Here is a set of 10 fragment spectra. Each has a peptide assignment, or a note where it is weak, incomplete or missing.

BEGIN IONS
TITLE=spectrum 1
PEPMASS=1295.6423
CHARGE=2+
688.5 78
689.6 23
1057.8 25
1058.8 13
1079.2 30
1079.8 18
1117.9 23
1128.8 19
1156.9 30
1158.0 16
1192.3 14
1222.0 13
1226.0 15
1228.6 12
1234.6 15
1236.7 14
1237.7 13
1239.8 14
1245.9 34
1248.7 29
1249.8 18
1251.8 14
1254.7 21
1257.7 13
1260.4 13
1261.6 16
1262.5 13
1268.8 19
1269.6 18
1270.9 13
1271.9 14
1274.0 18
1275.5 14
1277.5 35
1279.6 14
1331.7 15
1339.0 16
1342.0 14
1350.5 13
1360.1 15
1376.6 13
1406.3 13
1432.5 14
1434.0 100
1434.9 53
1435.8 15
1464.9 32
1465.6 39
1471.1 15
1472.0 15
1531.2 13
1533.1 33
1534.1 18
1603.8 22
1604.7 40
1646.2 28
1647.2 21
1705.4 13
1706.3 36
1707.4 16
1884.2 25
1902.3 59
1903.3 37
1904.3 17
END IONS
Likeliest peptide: YAVVPDEAVLVGQMGDASVPDTDIK at M+1 (likely)
Peak annotations: 1434.0: y14, 688.5: y6, 1902.3: b19, 1434.9: y14 13C, 1903.3: b19 13C, 1533.1: y15, 1156.9: b11, 1248.7: y12, 1646.2: y16, 1884.2: b19-H2O, 1057.8: b10, 1117.9: y11, 689.6: y6 13C, 1647.2: y16 13C, 1128.8: a11 or y22^2, 1534.1: y15 13C, 1249.8: y12 13C, 1158.0: b11 13C, 1342.0: b13, 1058.8: b10 13C

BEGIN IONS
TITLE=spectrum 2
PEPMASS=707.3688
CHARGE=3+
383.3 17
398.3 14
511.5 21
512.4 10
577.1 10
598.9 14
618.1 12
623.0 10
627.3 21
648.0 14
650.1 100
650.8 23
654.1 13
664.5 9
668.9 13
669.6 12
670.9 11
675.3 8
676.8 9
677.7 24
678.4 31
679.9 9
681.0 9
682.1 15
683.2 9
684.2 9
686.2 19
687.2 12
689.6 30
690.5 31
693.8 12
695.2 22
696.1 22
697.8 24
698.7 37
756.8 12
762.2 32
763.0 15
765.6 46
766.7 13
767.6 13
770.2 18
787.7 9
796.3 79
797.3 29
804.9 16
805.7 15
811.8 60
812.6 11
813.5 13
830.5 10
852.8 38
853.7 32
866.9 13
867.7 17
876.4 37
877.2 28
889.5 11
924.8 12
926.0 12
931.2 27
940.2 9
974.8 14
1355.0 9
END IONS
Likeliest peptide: AAVGVLGDLADTLGTPAAGM(+15.99)FR at M+1 (likely)
Peak annotations: 765.6: y7, 852.8: y17-H2O^2, 762.2: b17^2, 627.3: y12^2 or b14^2, 511.5: b6, 867.7: b10, 383.3: y7^2, 804.9: y16^2, 398.3: b5, 598.9: b13^2, 766.7: y7 13C, 512.4: b6 13C, 1355.0: b15

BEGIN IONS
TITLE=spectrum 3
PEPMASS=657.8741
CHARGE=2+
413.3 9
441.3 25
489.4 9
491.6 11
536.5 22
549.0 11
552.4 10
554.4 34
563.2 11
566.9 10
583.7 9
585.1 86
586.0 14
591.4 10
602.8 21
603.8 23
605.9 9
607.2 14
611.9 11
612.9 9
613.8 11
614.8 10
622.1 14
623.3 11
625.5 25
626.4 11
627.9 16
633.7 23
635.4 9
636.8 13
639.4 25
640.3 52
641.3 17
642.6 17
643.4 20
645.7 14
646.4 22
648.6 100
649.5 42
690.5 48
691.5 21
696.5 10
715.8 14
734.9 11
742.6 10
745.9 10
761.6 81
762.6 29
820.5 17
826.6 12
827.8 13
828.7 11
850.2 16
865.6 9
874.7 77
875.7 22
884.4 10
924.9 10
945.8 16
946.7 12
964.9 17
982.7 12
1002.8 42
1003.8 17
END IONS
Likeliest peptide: LGAAGAIAPEIFGK (likely)
Peak annotations: 648.6: prec-H2O^2, 761.6: y7, 874.7: y8, 690.5: y6, 1002.8: y10, 554.4: b7, 762.6: y7 13C, 625.5: b8, 441.3: b6, 536.5: b7-H2O, 875.7: y8 13C, 691.5: y6 13C, 1003.8: y10 13C, 945.8: y9, 626.4: b8 13C, 413.3: a6

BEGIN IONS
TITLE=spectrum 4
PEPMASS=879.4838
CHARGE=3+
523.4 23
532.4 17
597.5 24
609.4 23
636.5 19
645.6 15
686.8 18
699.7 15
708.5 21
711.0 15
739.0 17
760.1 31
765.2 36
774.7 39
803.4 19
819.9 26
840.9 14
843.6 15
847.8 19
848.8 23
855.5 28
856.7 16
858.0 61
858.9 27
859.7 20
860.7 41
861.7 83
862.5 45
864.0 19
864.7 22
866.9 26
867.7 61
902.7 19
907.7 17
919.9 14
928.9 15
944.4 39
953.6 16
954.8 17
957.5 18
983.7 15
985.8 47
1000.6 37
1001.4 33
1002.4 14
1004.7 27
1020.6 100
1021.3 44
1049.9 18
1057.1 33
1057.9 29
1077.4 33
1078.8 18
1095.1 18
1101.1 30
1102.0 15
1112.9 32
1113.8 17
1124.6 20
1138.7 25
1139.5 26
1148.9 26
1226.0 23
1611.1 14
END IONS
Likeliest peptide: VAAIEIPQQQWPELIGLLLSNM(+15.99)R at M+1 (probable)
Bonds covered: 9 of 22
From protein: Importin N-terminal domain-containing protein (SELMODRAFT_124593, D8STN0)
Peak annotations: 944.4: b17^2, 1000.6: b18^2, 1057.1: b19^2, 1101.1: b20^2, 1148.9: b21-H2O^2, 597.5: b6, 523.4: y4, 636.5: y5, 1078.8: b10, 686.8: y12^2, 907.7: y15^2, 843.6: y14^2

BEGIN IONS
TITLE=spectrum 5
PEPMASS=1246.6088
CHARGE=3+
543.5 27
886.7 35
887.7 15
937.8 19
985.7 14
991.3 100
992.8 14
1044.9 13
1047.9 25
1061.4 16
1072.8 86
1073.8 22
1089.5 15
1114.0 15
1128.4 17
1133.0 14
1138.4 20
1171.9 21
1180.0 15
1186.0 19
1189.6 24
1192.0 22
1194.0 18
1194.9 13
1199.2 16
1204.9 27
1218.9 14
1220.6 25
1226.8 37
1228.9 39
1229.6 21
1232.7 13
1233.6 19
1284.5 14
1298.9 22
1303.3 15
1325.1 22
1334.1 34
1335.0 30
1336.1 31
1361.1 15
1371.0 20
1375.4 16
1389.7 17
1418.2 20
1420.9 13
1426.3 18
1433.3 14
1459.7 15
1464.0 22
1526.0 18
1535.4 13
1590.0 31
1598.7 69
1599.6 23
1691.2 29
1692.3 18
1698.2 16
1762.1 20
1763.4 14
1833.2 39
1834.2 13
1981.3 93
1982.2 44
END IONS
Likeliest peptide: GELFTQLVEDLGM(+15.99)QLAASQQVEYVSVDDIPAEVK (probable)
Bonds covered: 10 of 33
Peak annotations: 1072.8: y10, 1598.7: b29^2, 1833.2: b17, 1228.9: b11-NH3, 886.7: y8, 1334.1: b24^2, 1336.1: y12 13C, 1335.0: y12, 1691.2: y15 or b15, 543.5: y5, 1325.1: b24-H2O^2, 1073.8: y10 13C, 1464.0: y13, 1171.9: y11, 1762.1: b16, 1138.4: b21^2, 1194.0: b22-H2O^2, 887.7: y8 13C, 1284.5: b23^2, 985.7: y9, 1218.9: y22^2, 1834.2: b17 13C

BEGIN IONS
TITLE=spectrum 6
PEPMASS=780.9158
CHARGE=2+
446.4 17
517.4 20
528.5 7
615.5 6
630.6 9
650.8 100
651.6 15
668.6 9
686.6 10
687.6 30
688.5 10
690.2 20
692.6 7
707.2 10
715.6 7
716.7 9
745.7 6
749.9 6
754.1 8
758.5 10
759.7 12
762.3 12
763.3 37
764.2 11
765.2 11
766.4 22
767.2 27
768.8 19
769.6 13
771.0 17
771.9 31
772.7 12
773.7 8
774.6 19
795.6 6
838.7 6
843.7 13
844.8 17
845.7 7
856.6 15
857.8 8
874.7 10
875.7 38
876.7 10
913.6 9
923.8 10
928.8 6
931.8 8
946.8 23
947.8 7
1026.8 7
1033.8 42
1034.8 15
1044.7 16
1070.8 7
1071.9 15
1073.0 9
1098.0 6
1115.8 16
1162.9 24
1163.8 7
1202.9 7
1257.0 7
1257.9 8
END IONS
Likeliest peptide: N(+0.98)GLLESATSGIASLAR (confident)
Bonds covered: 10 of 15
Peak annotations: 1033.8: y11, 875.7: y9, 771.9: prec-H2O^2, 687.6: y7, 1162.9: y12, 946.8: y10, 517.4: y5 or y11^2, 774.6: y8, 446.4: y4, 1115.8: b12, 1044.7: b11, 856.6: b9-H2O, 1034.8: y11 13C, 688.5: y7 13C, 876.7: y9 13C, 686.6: b7, 874.7: b9, 630.6: y6, 668.6: b7-H2O, 913.6: b10-H2O, 1257.9: y13-H2O, 1202.9: b13, 1163.8: y12 13C, 528.5: b5, 1026.8: b11-H2O, 947.8: y10 13C, 928.8: y10-H2O, 615.5: b6

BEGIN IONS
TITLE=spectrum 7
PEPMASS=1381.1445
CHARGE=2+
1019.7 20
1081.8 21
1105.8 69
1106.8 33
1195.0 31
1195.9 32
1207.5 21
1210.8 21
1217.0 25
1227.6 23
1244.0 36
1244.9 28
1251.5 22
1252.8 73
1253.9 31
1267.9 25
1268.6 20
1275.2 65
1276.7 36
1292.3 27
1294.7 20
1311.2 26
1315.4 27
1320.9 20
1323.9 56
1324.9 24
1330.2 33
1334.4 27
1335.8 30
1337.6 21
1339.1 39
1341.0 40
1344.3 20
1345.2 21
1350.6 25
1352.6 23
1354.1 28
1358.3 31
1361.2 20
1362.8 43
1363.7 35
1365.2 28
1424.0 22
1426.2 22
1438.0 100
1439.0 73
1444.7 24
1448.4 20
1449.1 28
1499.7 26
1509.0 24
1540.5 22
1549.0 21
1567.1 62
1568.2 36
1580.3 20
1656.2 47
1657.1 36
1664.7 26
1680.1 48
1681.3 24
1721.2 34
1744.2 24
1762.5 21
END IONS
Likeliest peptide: NILMLMDSYLEGQFSNDDGTELVR at M+1 (possible)
Peak annotations: 1438.0: y13, 1439.0: y13 13C, 1252.8: y11, 1105.8: y10, 1567.1: y14, 1323.9: b11, 1680.1: y15, 1656.2: b14, 1568.2: y14 13C, 1657.1: b14 13C, 1106.8: y10 13C, 1253.9: y11 13C, 1509.0: b13, 1324.9: b11 13C, 1210.8: y21^2, 1081.8: b9

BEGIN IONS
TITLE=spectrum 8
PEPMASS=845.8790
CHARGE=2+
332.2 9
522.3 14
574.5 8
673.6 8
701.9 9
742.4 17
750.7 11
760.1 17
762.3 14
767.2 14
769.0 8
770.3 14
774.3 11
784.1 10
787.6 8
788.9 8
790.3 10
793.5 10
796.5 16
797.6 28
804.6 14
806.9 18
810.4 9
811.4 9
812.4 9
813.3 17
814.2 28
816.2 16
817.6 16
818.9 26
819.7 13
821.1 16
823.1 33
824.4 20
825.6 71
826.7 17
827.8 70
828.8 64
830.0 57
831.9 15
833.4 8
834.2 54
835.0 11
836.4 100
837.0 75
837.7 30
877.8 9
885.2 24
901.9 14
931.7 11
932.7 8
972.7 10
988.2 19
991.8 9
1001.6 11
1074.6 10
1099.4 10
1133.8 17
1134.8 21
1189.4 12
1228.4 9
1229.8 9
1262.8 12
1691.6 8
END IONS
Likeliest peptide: QPDSESDEEVEIQGK at M+1 (likely)
Peak annotations: 836.4: prec-H2O^2, 1262.8: y11, 931.7: y8, 1099.4: b10-NH3, 1228.4: b11-NH3, 332.2: y3, 673.6: y6, 932.7: y8 13C, 574.5: y5

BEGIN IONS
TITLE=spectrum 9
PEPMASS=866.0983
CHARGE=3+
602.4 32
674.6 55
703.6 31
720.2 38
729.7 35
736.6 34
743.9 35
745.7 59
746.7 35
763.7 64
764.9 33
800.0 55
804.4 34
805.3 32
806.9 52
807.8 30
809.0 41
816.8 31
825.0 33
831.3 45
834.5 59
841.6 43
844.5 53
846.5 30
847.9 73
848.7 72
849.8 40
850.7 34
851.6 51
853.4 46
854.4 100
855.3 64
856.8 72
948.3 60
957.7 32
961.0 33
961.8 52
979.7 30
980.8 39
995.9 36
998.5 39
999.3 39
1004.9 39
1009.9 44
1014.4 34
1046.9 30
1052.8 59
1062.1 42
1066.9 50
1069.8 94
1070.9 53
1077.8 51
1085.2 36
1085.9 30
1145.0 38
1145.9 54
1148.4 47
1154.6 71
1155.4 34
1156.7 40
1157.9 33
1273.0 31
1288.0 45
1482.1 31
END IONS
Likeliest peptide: M(+15.99)KEYVQALESQDSPVQASIADLR at M+2 (possible)
Peak annotations: 1069.8: y10, 763.7: b13^2, 745.7: y7, 674.6: y6, 1070.9: y10 13C, 1156.7: y11, 1004.9: b18^2, 720.2: b12^2, 746.7: y7 13C, 743.9: y14^2, 1014.4: y19^2, 1157.9: y11 13C, 961.0: b17^2, 979.7: b8

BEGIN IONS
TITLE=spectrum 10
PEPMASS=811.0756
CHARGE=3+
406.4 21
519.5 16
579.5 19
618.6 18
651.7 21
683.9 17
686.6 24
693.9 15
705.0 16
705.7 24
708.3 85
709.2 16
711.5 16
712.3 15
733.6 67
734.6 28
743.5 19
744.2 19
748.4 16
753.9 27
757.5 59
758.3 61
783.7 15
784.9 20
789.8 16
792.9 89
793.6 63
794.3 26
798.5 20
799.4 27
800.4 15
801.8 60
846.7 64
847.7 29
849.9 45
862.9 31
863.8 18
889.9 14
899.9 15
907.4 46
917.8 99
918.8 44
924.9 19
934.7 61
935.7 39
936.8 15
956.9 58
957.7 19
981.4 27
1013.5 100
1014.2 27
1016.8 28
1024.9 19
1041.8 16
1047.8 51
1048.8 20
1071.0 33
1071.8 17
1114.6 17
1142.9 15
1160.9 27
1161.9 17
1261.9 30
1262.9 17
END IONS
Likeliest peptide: YADLLEQ(+0.98)HSDELVALDVLDSGK (probable)
Bonds covered: 11 of 21
From protein: Aldehyde dehydrogenase domain-containing protein (SELMODRAFT_234195, D8SIT6)
Peak annotations: 1013.5: b18^2, 917.8: y9, 733.6: y7, 846.7: y8, 793.6: b14^2, 758.3: b13^2, 956.9: b17^2, 907.4: b16^2, 849.9: b15^2, 918.8: y9 13C, 1071.0: b19^2, 847.7: y8 13C, 1016.8: y10, 734.6: y7 13C, 705.7: b6, 406.4: y4, 618.6: y6, 1114.6: b20^2, 519.5: y5, 1041.8: y19^2

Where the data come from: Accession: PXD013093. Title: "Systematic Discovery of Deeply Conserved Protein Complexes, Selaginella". Species: Selaginella moellendorffii. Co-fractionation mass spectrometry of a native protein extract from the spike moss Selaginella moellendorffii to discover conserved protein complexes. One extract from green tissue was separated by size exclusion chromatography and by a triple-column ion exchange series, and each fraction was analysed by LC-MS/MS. Digestion protease: trypsin. Spectra were acquired on Orbitrap Fusion Lumos. Fragment masses are of low resolution, good to about 0.5 m/z.